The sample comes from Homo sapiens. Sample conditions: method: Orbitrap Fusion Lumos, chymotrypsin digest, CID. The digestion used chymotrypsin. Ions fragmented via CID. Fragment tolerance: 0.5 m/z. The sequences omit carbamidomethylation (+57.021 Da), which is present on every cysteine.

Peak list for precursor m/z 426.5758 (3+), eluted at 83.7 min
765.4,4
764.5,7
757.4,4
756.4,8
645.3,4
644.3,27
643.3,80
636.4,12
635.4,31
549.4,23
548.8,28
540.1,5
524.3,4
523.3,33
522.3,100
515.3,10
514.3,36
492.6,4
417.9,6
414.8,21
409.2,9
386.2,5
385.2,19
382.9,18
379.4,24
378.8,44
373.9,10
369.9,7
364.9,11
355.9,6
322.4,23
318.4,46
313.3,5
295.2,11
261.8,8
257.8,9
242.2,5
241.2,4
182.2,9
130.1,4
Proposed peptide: RDLEELVKLY (prob. 0.99)
Modifications: none | Formula: C58H96N14O18 | Share of listed intensity explained: 83% | Cleavages seen: 6 of 9 | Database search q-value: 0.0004 | Stretches of unproven order: R1-L3, V7-K8
Matched peaks: 182.2: y1, 257.8: b4++, 261.8: y4++, 295.2: y2, 313.3: b5-H2O++, 318.4: y5++, 322.4: b5++, 369.9: b6-H2O++, 373.9: y6-H2O++, 378.8: b6++, 382.9: y6++, 385.2: b3, 386.2: b3 13C, 492.6: b8++, 514.3: b4, 515.3: b4 13C, 522.3: y4, 523.3: y4 13C, 548.8: b9++, 635.4: y5, 636.4: y5 13C, 643.3: b5, 644.3: b5 13C, 756.4: b6, 757.4: b6 13C, 764.5: y6, 765.4: y6 13C